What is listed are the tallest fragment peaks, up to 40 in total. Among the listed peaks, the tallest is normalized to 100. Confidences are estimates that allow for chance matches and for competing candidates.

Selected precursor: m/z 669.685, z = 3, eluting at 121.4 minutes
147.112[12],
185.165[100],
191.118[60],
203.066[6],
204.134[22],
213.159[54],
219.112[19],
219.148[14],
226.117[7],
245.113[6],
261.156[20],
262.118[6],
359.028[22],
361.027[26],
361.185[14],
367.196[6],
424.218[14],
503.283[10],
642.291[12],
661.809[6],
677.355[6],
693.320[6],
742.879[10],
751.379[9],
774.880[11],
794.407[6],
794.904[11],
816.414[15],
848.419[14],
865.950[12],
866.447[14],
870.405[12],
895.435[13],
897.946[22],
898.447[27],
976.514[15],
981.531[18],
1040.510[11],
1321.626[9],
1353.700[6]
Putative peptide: VIVFNLSGHGLLDMGGYSK, probability 90%
Calculated monoisotopic mass: 2006.0295 Da; Protein match: Tryptophan synthase beta chain (trpB, R9T513); Neutral mass: 2006.033 Da
Fragment ions:
185.165 a_2
213.159 b_2
898.447 y_17^2+ isotope
897.946 y_17^2+
361.185 VFN internal
848.419 y_16^2+
147.112 y_1
642.291 y_6
870.405 y_8
774.880 y_15^2+
1040.510 y_10
1321.626 y_13

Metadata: Recorded for this sample: organism: Methanomassiliicoccus luminyensis; strain: DSM 25720; material: cells; extract: whole cell extract; time: 10 days growth. Digestion was done with trypsin. Fragmentation: HCD; instrument: Q Exactive.